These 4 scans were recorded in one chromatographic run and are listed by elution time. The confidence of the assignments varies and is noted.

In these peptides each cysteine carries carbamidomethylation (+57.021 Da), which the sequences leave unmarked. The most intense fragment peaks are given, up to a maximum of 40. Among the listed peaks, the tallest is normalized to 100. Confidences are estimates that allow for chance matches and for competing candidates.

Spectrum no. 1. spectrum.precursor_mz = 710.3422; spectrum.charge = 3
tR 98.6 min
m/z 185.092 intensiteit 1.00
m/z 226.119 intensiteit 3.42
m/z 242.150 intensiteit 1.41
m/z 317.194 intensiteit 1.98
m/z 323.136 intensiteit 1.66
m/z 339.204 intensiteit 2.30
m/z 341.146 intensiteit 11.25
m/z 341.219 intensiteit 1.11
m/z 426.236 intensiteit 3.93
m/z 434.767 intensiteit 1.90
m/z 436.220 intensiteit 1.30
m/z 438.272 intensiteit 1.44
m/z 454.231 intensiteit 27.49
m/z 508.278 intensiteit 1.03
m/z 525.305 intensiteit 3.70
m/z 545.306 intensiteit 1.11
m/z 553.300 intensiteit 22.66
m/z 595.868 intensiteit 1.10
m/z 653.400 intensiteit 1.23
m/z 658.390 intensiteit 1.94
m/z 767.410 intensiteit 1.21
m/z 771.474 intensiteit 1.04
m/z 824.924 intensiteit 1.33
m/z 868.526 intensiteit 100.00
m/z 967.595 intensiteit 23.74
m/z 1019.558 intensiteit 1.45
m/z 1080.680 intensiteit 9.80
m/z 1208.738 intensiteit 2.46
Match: EGMYDGSWALADVMSQLKK
Assignment confidence: weak, 60%
Ions assigned:
m/z 185.092 intensiteit 1.00 "unknown"
m/z 226.119 intensiteit 3.42 "unknown"
m/z 242.150 intensiteit 1.41 "unknown"
m/z 317.194 intensiteit 1.98 "unknown"
m/z 323.136 intensiteit 1.66 "unknown"
m/z 339.204 intensiteit 2.30 "unknown"
m/z 341.146 intensiteit 11.25 "unknown"
m/z 341.219 intensiteit 1.11 "unknown"
m/z 426.236 intensiteit 3.93 "unknown"
m/z 434.767 intensiteit 1.90 "unknown"
m/z 436.220 intensiteit 1.30 "unknown"
m/z 438.272 intensiteit 1.44 "unknown"
m/z 454.231 intensiteit 27.49 "unknown"
m/z 508.278 intensiteit 1.03 "unknown"
m/z 525.305 intensiteit 3.70 "unknown"
m/z 545.306 intensiteit 1.11 "unknown"
m/z 553.300 intensiteit 22.66 "unknown"
m/z 595.868 intensiteit 1.10 "unknown"
m/z 653.400 intensiteit 1.23 "unknown"
m/z 658.390 intensiteit 1.94 "unknown"
m/z 767.410 intensiteit 1.21 "y14^2"
m/z 771.474 intensiteit 1.04 "unknown"
m/z 824.924 intensiteit 1.33 "y15^2"
m/z 868.526 intensiteit 100.00 "unknown"
m/z 967.595 intensiteit 23.74 "unknown"
m/z 1019.558 intensiteit 1.45 "y9"
m/z 1080.680 intensiteit 9.80 "unknown"
m/z 1208.738 intensiteit 2.46 "unknown"
Another precursor seems to contribute: DPQLVPILIDAAR/2 at m/z 710.91, with 317.19 = y3 | 341.15 = b3 | 454.23 = b4 | 545.31 = y5 | 553.30 = b5 | 658.39 = y6 | 771.47 = y7 | 868.53 = y8 | 967.60 = y9 | 1080.68 = y10 | 1208.74 = y11

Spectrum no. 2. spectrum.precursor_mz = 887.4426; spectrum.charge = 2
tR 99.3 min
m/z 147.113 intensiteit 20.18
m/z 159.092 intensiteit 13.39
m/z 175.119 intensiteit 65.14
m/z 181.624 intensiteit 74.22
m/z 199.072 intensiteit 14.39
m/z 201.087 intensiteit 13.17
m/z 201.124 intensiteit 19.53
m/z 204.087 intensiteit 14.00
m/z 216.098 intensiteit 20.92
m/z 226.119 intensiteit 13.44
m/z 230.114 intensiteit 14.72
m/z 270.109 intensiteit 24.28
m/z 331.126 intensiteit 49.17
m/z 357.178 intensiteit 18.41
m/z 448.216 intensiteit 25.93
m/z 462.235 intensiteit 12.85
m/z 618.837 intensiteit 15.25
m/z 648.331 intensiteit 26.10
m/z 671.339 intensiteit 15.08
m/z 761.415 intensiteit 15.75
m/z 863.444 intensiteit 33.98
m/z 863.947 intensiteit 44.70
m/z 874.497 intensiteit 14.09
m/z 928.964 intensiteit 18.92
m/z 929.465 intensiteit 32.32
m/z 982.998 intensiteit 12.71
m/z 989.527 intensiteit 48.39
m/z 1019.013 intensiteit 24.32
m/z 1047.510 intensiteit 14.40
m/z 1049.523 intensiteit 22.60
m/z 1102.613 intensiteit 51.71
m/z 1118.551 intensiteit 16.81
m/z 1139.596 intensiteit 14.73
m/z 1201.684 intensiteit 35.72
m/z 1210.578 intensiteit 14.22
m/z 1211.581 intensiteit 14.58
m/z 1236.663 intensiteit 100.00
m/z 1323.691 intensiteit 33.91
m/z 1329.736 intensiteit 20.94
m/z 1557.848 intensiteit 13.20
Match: ASEYSPASLDAFGAFLK
Assignment confidence: strong, 90%
Chemical formula: C82H120N18O26; Calculated monoisotopic mass: 1772.8621 Da; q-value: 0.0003
Ions assigned:
m/z 147.113 intensiteit 20.18 "y1"
m/z 159.092 intensiteit 13.39 "unknown"
m/z 175.119 intensiteit 65.14 "unknown"
m/z 181.624 intensiteit 74.22 "unknown"
m/z 199.072 intensiteit 14.39 "unknown"
m/z 201.087 intensiteit 13.17 "unknown"
m/z 201.124 intensiteit 19.53 "unknown"
m/z 204.087 intensiteit 14.00 "unknown"
m/z 216.098 intensiteit 20.92 "unknown"
m/z 226.119 intensiteit 13.44 "unknown"
m/z 230.114 intensiteit 14.72 "unknown"
m/z 270.109 intensiteit 24.28 "b3-H2O"
m/z 331.126 intensiteit 49.17 "unknown"
m/z 357.178 intensiteit 18.41 "unknown"
m/z 448.216 intensiteit 25.93 "unknown"
m/z 462.235 intensiteit 12.85 "unknown"
m/z 618.837 intensiteit 15.25 "y12^2"
m/z 648.331 intensiteit 26.10 "unknown"
m/z 671.339 intensiteit 15.08 "unknown"
m/z 761.415 intensiteit 15.75 "unknown"
m/z 863.444 intensiteit 33.98 "unknown"
m/z 863.947 intensiteit 44.70 "unknown"
m/z 874.497 intensiteit 14.09 "unknown"
m/z 928.964 intensiteit 18.92 "unknown"
m/z 929.465 intensiteit 32.32 "unknown"
m/z 982.998 intensiteit 12.71 "unknown"
m/z 989.527 intensiteit 48.39 "unknown"
m/z 1019.013 intensiteit 24.32 "unknown"
m/z 1047.510 intensiteit 14.40 "unknown"
m/z 1049.523 intensiteit 22.60 "unknown"
m/z 1102.613 intensiteit 51.71 "unknown"
m/z 1118.551 intensiteit 16.81 "unknown"
m/z 1139.596 intensiteit 14.73 "y11"
m/z 1201.684 intensiteit 35.72 "unknown"
m/z 1210.578 intensiteit 14.22 "unknown"
m/z 1211.581 intensiteit 14.58 "unknown"
m/z 1236.663 intensiteit 100.00 "y12"
m/z 1323.691 intensiteit 33.91 "y13"
m/z 1329.736 intensiteit 20.94 "unknown"
m/z 1557.848 intensiteit 13.20 "unknown"

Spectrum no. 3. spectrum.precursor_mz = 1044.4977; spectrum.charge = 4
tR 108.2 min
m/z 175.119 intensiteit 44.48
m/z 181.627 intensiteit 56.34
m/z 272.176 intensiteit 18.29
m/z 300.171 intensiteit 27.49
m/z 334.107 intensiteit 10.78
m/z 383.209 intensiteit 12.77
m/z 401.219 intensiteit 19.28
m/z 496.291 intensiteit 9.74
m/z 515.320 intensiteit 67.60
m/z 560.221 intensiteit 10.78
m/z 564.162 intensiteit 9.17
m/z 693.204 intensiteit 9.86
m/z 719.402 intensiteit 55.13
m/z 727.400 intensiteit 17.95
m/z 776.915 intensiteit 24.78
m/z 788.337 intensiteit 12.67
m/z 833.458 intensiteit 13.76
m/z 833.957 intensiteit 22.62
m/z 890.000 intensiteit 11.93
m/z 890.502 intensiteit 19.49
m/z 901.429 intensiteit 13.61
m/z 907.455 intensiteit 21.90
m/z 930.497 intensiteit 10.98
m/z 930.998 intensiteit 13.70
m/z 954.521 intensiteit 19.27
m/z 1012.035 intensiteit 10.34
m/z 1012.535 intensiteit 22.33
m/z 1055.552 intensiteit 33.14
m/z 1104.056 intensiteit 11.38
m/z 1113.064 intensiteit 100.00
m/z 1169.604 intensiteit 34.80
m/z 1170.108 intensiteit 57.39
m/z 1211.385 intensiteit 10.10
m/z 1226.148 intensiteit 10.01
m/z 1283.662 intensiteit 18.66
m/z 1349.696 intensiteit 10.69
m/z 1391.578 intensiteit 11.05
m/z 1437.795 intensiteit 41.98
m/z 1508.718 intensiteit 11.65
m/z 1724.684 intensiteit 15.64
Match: LWTLSANDMEDDSMDLIDSDELLDPEDLKKPDPASLK
Assignment confidence: strong, 90%
Chemical formula: C179H284N42O68S2; Calculated monoisotopic mass: 4173.9498 Da; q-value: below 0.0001; Organism: Cricetulus griseus
Ions assigned:
m/z 175.119 intensiteit 44.48 "unknown"
m/z 181.627 intensiteit 56.34 "unknown"
m/z 272.176 intensiteit 18.29 "a2"
m/z 300.171 intensiteit 27.49 "b2"
m/z 334.107 intensiteit 10.78 "internal DSM"
m/z 383.209 intensiteit 12.77 "b3-H2O"
m/z 401.219 intensiteit 19.28 "b3"
m/z 496.291 intensiteit 9.74 "b4-H2O"
m/z 515.320 intensiteit 67.60 "y5"
m/z 560.221 intensiteit 10.78 "unknown"
m/z 564.162 intensiteit 9.17 "unknown"
m/z 693.204 intensiteit 9.86 "unknown"
m/z 719.402 intensiteit 55.13 "y13^2"
m/z 727.400 intensiteit 17.95 "y7"
m/z 776.915 intensiteit 24.78 "y14^2"
m/z 788.337 intensiteit 12.67 "unknown"
m/z 833.458 intensiteit 13.76 "y15^2"
m/z 833.957 intensiteit 22.62 "y15^2+i"
m/z 890.000 intensiteit 11.93 "y16^2"
m/z 890.502 intensiteit 19.49 "y16^2+i"
m/z 901.429 intensiteit 13.61 "unknown"
m/z 907.455 intensiteit 21.90 "unknown"
m/z 930.497 intensiteit 10.98 "unknown"
m/z 930.998 intensiteit 13.70 "unknown"
m/z 954.521 intensiteit 19.27 "y17^2"
m/z 1012.035 intensiteit 10.34 "y18^2"
m/z 1012.535 intensiteit 22.33 "y18^2+i"
m/z 1055.552 intensiteit 33.14 "y19^2"
m/z 1104.056 intensiteit 11.38 "y20-H2O^2"
m/z 1113.064 intensiteit 100.00 "y20^2"
m/z 1169.604 intensiteit 34.80 "y21^2"
m/z 1170.108 intensiteit 57.39 "y21^2+i"
m/z 1211.385 intensiteit 10.10 "unknown"
m/z 1226.148 intensiteit 10.01 "y22^2"
m/z 1283.662 intensiteit 18.66 "y23^2"
m/z 1349.696 intensiteit 10.69 "unknown"
m/z 1391.578 intensiteit 11.05 "b12"
m/z 1437.795 intensiteit 41.98 "y13"
m/z 1508.718 intensiteit 11.65 "unknown"
m/z 1724.684 intensiteit 15.64 "b15"

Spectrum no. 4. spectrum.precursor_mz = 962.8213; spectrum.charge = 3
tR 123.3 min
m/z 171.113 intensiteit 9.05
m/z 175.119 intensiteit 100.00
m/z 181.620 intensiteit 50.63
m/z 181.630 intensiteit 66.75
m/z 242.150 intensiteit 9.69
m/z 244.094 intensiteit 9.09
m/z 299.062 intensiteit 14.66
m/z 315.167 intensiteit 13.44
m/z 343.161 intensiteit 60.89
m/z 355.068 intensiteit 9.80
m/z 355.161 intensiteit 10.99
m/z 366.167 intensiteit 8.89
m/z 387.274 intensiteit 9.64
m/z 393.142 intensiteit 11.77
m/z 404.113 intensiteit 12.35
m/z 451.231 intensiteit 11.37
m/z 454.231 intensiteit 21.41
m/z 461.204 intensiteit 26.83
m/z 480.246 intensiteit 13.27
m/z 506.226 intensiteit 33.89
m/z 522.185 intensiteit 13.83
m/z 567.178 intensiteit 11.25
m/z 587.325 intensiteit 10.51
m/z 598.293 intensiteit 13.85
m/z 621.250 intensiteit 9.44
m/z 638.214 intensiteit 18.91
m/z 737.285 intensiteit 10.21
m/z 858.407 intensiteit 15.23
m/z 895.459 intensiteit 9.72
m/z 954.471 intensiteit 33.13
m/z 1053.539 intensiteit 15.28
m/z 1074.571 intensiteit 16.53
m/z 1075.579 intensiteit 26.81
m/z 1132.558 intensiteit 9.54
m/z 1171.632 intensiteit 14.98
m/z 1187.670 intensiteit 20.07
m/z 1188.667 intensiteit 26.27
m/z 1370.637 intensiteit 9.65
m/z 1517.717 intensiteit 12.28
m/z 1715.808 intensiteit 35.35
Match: QLISYPQEVIPTFDMAVNEIFFER
Assignment confidence: strong, 90%
Chemical formula: C134H200N30O39S; Calculated monoisotopic mass: 2885.4310 Da; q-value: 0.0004
Ions assigned:
m/z 171.113 intensiteit 9.05 "unknown"
m/z 175.119 intensiteit 100.00 "y1"
m/z 181.620 intensiteit 50.63 "unknown"
m/z 181.630 intensiteit 66.75 "unknown"
m/z 242.150 intensiteit 9.69 "b2"
m/z 244.094 intensiteit 9.09 "unknown"
m/z 299.062 intensiteit 14.66 "unknown"
m/z 315.167 intensiteit 13.44 "unknown"
m/z 343.161 intensiteit 60.89 "internal VNE"
m/z 355.068 intensiteit 9.80 "unknown"
m/z 355.161 intensiteit 10.99 "internal PQE"
m/z 366.167 intensiteit 8.89 "unknown"
m/z 387.274 intensiteit 9.64 "unknown"
m/z 393.142 intensiteit 11.77 "unknown"
m/z 404.113 intensiteit 12.35 "unknown"
m/z 451.231 intensiteit 11.37 "y3"
m/z 454.231 intensiteit 21.41 "internal PQEV"
m/z 461.204 intensiteit 26.83 "internal PTFD"
m/z 480.246 intensiteit 13.27 "unknown"
m/z 506.226 intensiteit 33.89 "unknown"
m/z 522.185 intensiteit 13.83 "unknown"
m/z 567.178 intensiteit 11.25 "unknown"
m/z 587.325 intensiteit 10.51 "b5-H2O"
m/z 598.293 intensiteit 13.85 "y4"
m/z 621.250 intensiteit 9.44 "unknown"
m/z 638.214 intensiteit 18.91 "unknown"
m/z 737.285 intensiteit 10.21 "unknown"
m/z 858.407 intensiteit 15.23 "y14^2"
m/z 895.459 intensiteit 9.72 "unknown"
m/z 954.471 intensiteit 33.13 "y7"
m/z 1053.539 intensiteit 15.28 "y8"
m/z 1074.571 intensiteit 16.53 "unknown"
m/z 1075.579 intensiteit 26.81 "unknown"
m/z 1132.558 intensiteit 9.54 "y19-H2O^2"
m/z 1171.632 intensiteit 14.98 "b10"
m/z 1187.670 intensiteit 20.07 "unknown"
m/z 1188.667 intensiteit 26.27 "unknown"
m/z 1370.637 intensiteit 9.65 "y11"
m/z 1517.717 intensiteit 12.28 "y12"
m/z 1715.808 intensiteit 35.35 "y14"

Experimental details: Source species: Cricetulus griseus. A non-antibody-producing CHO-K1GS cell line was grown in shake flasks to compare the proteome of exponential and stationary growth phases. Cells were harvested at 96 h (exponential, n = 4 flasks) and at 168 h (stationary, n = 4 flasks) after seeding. Experimental condition: strain: CHO-K1GS (non-antibody producing); material: cell pellet; medium: CD FortiCHO with 4 mM L-glutamine; treatment: cycloheximide before harvest; dose: 100 µg/ml for 5 min; time: 96 h (exponential phase). The proteins underwent trypsin digestion. Instrument: Orbitrap Eclipse, HCD.